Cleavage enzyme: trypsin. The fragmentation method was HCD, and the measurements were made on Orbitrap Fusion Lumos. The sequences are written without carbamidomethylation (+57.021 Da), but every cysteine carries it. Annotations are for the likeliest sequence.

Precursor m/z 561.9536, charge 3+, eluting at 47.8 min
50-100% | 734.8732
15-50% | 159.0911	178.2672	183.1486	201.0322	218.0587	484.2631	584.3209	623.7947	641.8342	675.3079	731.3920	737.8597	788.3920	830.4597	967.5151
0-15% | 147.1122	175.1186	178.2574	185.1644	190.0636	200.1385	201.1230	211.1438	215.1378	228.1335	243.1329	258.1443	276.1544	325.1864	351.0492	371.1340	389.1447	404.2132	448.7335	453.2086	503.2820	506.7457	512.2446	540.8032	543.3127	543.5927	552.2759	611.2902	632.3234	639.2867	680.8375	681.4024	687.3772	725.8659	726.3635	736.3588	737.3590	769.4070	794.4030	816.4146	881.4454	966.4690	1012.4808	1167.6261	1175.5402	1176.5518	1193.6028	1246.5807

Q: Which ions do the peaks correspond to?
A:
- 175.1186: y1+
- 512.2446: y4+
- 675.3079: y5+
- 788.3920: y6+
- 1012.4808: y8+
- 506.7457: y8++
- 1175.5402: y9+
- 1246.5807: y10+
- 623.7947: y10++
- 737.3590: y12++
- 211.1438: b2+
- 325.1864: b3+
- 448.7335: b8++
- 183.1486: a2+
- 737.8597: y12++ isotope
- 1176.5518: y9+ isotope

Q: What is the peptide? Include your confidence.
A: PLNIAYSHIYSSYR [99%]

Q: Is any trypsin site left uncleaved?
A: The peptide contains none.

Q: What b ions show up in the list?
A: b2, b3 and b8.

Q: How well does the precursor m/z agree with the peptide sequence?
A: Calc. m/z 561.9545, error -1.6 ppm.